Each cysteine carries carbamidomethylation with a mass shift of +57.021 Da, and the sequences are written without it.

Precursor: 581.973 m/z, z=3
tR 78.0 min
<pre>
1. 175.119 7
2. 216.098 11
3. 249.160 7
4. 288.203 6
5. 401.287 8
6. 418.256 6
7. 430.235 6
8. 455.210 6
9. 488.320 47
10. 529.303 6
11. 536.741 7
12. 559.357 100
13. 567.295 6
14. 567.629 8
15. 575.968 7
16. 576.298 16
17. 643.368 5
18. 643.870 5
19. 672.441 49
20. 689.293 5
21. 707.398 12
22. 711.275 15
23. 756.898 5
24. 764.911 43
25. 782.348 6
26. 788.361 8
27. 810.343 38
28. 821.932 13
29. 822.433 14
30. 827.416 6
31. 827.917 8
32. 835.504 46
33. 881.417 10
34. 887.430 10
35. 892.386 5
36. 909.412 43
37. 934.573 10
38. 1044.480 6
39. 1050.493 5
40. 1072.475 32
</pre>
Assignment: unknown
Observed mass: 1742.897 Da

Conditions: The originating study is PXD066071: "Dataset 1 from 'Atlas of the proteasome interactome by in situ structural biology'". Taxon: Homo sapiens. Sample conditions: treatment: in situ SDA crosslinking with UV; fraction: SEC fraction 7. Cleavage enzyme: trypsin. Source instrument: Orbitrap Eclipse.